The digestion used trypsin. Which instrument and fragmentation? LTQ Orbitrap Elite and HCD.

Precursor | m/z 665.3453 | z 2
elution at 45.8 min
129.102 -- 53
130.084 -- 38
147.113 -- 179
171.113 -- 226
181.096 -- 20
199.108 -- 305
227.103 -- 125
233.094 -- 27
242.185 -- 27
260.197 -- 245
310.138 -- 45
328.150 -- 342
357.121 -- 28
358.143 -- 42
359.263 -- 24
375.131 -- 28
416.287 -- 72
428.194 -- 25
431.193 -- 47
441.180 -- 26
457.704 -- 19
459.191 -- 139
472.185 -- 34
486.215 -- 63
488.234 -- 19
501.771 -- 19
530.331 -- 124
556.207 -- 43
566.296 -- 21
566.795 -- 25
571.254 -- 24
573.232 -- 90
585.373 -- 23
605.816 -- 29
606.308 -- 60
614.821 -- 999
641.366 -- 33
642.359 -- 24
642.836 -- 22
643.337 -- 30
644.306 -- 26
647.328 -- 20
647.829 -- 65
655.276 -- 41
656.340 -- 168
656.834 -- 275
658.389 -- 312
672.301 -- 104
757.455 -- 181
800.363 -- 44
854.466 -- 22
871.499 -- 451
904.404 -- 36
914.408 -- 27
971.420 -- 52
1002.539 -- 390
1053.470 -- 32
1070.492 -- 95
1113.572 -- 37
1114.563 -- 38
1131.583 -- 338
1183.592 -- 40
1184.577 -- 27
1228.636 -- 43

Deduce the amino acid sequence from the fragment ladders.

Given a precursor m/z of 665.3453 and a charge of 2+, the neutral mass equals 1328.676 Da.

Start at 19.018 (water plus a proton) and follow the y series from the C-terminus:
y1 147.113: +128.095 = K
y2 260.197: +113.084 = L/I
y3 359.263: +99.066 = V
y4 416.287: +57.024 = G
y5 530.331: +114.044 = N
y6 658.389: +128.058 = Q
y7 757.455: +99.066 = V
y8 871.499: +114.044 = N
y9 1002.539: +131.040 = M
y10 1131.583: +129.044 = E
y11 1228.636: +97.053 = P
Gap from the last y ion to MH+: 101.05 = T

b ladder (N-terminus first), start = proton (1.007):
b2 199.108: +198.101 = perhaps P + T (order unknown)
b3 328.150: +129.042 = E
b4 459.191: +131.041 = M
b5 573.232: +114.041 = N
b6 672.301: +99.069 = V
b7 800.363: +128.062 = Q
b8 914.408: +114.045 = N
b9 971.420: +57.012 = G
b10 1070.492: +99.072 = V
Step from the last b ion to MH+ less water: 241.18 = perhaps K + L/I (order unknown)

So the match is TPEMNVQNGVLK, and its mass works out to 1328.676 Da. Telling L from I takes more than these masses.

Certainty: very strong, 99%
Identified fragments: 129.10: y1-H2O; 130.08: y1-NH3; 147.11: y1; 171.11: a2; 181.10: b2-H2O; 199.11: b2; 227.10: int(PE); 242.19: y2-H2O; 260.20: y2; 310.14: b3-H2O; 328.15: b3; 357.12: int(EMN-H2O); 358.14: int(PEM); 359.26: y3; 375.13: int(EMN); 416.29: y4; 431.19: a4; 441.18: b4-H2O; 459.19: b4; 472.19: int(PEMN); 501.77: y9^2; 530.33: y5; 556.21: b5-NH3; 566.30: y10^2; 566.80: y10^2 M+1; 571.25: int(PEMNV); 573.23: b5; 605.82: y11-H2O^2; 606.31: y11-NH3^2; 614.82: y11^2; 641.37: y6-NH3; 644.31: a6; 655.28: b6-NH3; 656.34: precursor-H2O^2; 656.83: precursor-NH3^2; 658.39: y6; 672.30: b6; 757.46: y7; 800.36: b7; 854.47: y8-NH3; 871.50: y8; 914.41: b8; 971.42: b9; 1002.54: y9; 1053.47: b10-NH3; 1070.49: b10; 1113.57: y10-H2O; 1114.56: y10-NH3; 1131.58: y10; 1228.64: y11